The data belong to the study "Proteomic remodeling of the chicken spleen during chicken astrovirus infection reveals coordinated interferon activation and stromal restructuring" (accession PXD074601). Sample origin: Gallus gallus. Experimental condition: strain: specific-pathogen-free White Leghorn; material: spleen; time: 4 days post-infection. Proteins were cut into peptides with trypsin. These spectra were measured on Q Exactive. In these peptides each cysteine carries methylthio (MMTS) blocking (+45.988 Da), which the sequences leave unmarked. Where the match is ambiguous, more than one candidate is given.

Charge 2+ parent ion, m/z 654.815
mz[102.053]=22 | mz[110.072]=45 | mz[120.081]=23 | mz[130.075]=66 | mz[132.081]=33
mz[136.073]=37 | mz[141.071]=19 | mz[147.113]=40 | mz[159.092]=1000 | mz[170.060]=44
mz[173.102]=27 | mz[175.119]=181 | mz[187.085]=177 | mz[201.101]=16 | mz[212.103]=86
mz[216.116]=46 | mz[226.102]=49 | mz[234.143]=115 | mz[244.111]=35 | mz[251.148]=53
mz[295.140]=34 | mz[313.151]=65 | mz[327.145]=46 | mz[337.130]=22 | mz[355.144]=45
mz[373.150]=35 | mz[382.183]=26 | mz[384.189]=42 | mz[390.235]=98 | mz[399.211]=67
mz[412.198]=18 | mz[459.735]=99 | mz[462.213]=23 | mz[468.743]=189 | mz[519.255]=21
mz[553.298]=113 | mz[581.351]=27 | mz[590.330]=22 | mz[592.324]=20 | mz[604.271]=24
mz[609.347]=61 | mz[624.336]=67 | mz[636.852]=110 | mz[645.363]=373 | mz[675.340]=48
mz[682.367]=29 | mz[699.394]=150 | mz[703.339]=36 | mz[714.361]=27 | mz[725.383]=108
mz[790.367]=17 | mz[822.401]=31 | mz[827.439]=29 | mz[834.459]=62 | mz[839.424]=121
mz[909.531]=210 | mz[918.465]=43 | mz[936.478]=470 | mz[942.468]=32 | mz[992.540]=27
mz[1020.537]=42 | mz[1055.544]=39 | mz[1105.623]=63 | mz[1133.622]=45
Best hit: EGWPNTAYGVSK - confident, 99%
Theoretical neutral mass: 1307.6146 Da
Intensity explained: 52%
Measured neutral mass: 1307.615 Da
Fragment assignments:
mz[102.053]=22 a1 | mz[110.072]=45 none | mz[120.081]=23 none | mz[130.075]=66 none | mz[132.081]=33 none
mz[136.073]=37 none | mz[141.071]=19 none | mz[147.113]=40 y1 | mz[159.092]=1000 immonium W | mz[170.060]=44 none
mz[173.102]=27 none | mz[175.119]=181 none | mz[187.085]=177 none | mz[201.101]=16 none | mz[212.103]=86 int(PN)
mz[216.116]=46 none | mz[226.102]=49 none | mz[234.143]=115 y2 | mz[244.111]=35 none | mz[251.148]=53 none
mz[295.140]=34 int(PNT-H2O) | mz[313.151]=65 int(PNT) | mz[327.145]=46 none | mz[337.130]=22 none | mz[355.144]=45 none
mz[373.150]=35 b3 | mz[382.183]=26 none | mz[384.189]=42 int(PNTA) | mz[390.235]=98 y4 | mz[399.211]=67 none
mz[412.198]=18 none | mz[459.735]=99 y9-H2O++ | mz[462.213]=23 none | mz[468.743]=189 y9++ | mz[519.255]=21 none
mz[553.298]=113 y5 | mz[581.351]=27 none | mz[590.330]=22 none | mz[592.324]=20 none | mz[604.271]=24 int(PNTAYG)
mz[609.347]=61 none | mz[624.336]=67 y6 | mz[636.852]=110 none | mz[645.363]=373 none | mz[675.340]=48 none
mz[682.367]=29 none | mz[699.394]=150 none | mz[703.339]=36 none | mz[714.361]=27 none | mz[725.383]=108 y7
mz[790.367]=17 none | mz[822.401]=31 y8-NH3 | mz[827.439]=29 none | mz[834.459]=62 none | mz[839.424]=121 y8
mz[909.531]=210 none | mz[918.465]=43 y9-H2O | mz[936.478]=470 y9 | mz[942.468]=32 none | mz[992.540]=27 none
mz[1020.537]=42 none | mz[1055.544]=39 none | mz[1105.623]=63 none | mz[1133.622]=45 none